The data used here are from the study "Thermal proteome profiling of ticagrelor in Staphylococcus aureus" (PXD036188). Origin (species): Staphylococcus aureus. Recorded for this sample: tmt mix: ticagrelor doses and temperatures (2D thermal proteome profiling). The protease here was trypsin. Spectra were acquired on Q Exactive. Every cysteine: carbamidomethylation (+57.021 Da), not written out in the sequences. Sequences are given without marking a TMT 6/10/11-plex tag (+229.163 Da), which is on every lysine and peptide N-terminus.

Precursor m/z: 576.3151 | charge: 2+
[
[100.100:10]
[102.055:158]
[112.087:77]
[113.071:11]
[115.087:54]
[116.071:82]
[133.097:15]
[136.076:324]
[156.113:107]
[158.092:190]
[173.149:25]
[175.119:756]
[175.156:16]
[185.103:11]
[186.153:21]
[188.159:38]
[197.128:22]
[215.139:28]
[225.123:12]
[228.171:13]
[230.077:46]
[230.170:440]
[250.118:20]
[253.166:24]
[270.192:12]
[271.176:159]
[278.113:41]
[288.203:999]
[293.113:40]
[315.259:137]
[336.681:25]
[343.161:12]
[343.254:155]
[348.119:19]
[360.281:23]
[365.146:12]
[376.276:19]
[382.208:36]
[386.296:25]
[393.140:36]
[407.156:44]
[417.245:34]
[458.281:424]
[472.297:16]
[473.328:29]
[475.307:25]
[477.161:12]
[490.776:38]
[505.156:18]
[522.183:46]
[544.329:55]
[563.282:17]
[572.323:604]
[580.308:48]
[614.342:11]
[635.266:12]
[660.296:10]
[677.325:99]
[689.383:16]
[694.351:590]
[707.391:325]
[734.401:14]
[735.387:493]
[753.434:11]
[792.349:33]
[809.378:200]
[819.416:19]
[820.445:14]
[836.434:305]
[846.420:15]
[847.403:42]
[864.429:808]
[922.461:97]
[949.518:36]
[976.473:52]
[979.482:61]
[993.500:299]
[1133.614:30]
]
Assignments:
m/z 175.119: y1
m/z 288.203: y2
m/z 417.245: y3
m/z 580.308: y4
m/z 694.351: y5
m/z 809.378: y6
m/z 343.254: b1
m/z 458.281: b2
m/z 572.323: b3
m/z 735.387: b4
m/z 864.429: b5
m/z 158.092: y1-NH3
m/z 270.192: y2-H2O
m/z 271.176: y2-NH3
m/z 563.282: y4-NH3
m/z 677.325: y5-NH3
m/z 792.349: y6-NH3
m/z 846.420: b5-H2O
m/z 847.403: b5-NH3
m/z 315.259: a1
m/z 544.329: a3
m/z 707.391: a4
m/z 836.434: a5
m/z 230.077: internal DN
m/z 250.118: internal NY-CO
m/z 278.113: internal NY
m/z 293.113: internal YE
m/z 393.140: internal DNY
m/z 407.156: internal NYE
m/z 522.183: internal DNYE
m/z 102.055: immonium E
m/z 112.087: immonium R-NH3
m/z 136.076: immonium Y
m/z 230.170: whole tag
Likeliest peptide: IDNYEIR (99%)
Molecular formula: C48[13C]4H83N12[15N]O16; Monoisotopic mass: 1150.6185 Da; Intensity explained: 84%; Bonds covered: 6 of 6; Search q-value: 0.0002; Neutral mass: 1150.616 Da; Residues the ladder does not order: none